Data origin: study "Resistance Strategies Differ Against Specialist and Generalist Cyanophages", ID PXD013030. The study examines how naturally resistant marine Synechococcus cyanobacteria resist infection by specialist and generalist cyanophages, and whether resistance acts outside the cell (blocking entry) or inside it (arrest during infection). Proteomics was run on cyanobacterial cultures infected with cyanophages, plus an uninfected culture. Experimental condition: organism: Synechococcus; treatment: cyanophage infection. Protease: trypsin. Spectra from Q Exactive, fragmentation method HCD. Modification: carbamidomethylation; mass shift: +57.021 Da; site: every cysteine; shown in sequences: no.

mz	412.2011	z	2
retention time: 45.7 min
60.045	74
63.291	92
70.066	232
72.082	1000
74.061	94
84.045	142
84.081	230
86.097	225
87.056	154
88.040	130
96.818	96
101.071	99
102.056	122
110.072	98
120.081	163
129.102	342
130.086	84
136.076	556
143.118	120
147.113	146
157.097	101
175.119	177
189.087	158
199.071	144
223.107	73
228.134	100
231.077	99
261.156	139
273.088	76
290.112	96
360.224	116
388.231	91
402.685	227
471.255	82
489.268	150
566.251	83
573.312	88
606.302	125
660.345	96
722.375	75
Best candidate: NGYEVNK [confident, 99%]
Theoretical neutral mass: 822.3872 Da | Precursor mass error: +0.6 ppm | Precursor neutral mass: 822.388 Da | Residues whose order the peaks leave open: N1-Y3
Peak assignments:
60.045	74 (?)
63.291	92 (?)
70.066	232 (?)
72.082	1000 (Imm-V)
74.061	94 (?)
84.045	142 (Imm-E-H2O)
84.081	230 (Imm-K-NH3)
86.097	225 (?)
87.056	154 (a1)
88.040	130 (?)
96.818	96 (?)
101.071	99 (?)
102.056	122 (Imm-E)
110.072	98 (?)
120.081	163 (?)
129.102	342 (y1-H2O)
130.086	84 (y1-NH3)
136.076	556 (Imm-Y)
143.118	120 (?)
147.113	146 (y1)
157.097	101 (?)
175.119	177 (?)
189.087	158 (?)
199.071	144 (?)
223.107	73 (?)
228.134	100 (?)
231.077	99 (?)
261.156	139 (y2)
273.088	76 (?)
290.112	96 (?)
360.224	116 (y3)
388.231	91 (?)
402.685	227 (?)
471.255	82 (y4-H2O)
489.268	150 (y4)
566.251	83 (?)
573.312	88 (?)
606.302	125 (?)
660.345	96 (?)
722.375	75 (?)